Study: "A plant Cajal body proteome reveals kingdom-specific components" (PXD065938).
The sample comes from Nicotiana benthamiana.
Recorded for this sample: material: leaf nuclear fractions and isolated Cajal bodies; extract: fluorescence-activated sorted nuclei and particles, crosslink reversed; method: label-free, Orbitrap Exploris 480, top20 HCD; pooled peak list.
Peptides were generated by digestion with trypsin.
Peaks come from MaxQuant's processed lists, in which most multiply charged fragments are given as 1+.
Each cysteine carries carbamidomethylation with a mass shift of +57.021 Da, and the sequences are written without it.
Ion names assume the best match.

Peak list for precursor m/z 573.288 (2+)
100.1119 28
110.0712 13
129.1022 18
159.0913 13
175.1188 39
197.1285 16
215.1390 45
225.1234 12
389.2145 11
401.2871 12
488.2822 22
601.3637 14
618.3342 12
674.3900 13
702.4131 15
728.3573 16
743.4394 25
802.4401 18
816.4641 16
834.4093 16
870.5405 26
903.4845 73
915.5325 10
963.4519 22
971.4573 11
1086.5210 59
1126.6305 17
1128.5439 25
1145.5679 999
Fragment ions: 175.1188 [y1 +R], 618.3342 [y5], 834.4093 [y7 +SE], 963.4519 [y8 +E], 728.3573 [b6], 971.4573 [b8 +WG], 1145.5679 [precursor], 159.0913 [W immonium]
Possible peptides: {"(+26)-RESESLWGR": 0.35, "something unlisted": 0.65}
Neutral mass: 1144.561 Da